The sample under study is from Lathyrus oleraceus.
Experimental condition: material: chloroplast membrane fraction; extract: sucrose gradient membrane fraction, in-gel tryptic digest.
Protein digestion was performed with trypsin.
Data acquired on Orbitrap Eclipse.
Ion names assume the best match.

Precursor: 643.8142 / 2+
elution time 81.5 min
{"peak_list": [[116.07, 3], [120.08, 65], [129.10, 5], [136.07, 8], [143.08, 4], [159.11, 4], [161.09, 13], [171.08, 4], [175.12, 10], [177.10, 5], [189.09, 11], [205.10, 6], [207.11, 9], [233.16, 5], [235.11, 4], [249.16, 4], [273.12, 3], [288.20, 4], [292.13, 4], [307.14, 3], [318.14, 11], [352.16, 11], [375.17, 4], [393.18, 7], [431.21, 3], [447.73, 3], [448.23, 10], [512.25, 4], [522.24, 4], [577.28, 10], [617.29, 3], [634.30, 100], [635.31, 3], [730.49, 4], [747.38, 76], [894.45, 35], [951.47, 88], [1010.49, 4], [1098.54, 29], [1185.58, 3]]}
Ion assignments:
  175.12 y1 +R
  288.20 y2 +L
  448.23 y3 +C(cam)
  577.28 y4 +E
  634.30 y5 +G
  747.38 y6 +L
  894.45 y7 +F
  447.73 y7++
  951.47 y8 +G
  1098.54 y9 +F
  1185.58 y10 +S
  189.09 b2 +TS
  393.18 b4 +FG
  431.21 y3-NH3
  171.08 b2-H2O
  318.14 b3-H2O
  375.17 b4-H2O
  522.24 b5-H2O
  161.09 a2
  635.31 p-NH3++
  177.10 FG-CO internal
  205.10 FG internal
  207.11 SF-CO internal
  235.11 SF internal
  292.13 SFG internal
  352.16 FGF internal
  120.08 immonium F
Best hit: TSFGFLGEC(cam)LR (prob. 99%)
PTMs: carbamidomethylation on C9 | Chemical formula: C57H87N15O17S | Theoretical neutral mass: 1285.6125 Da | Precursor error: +1.0 ppm | Explained intensity: 91% | Cleavages seen: 10 of 10 | Residues whose order the peaks leave open: none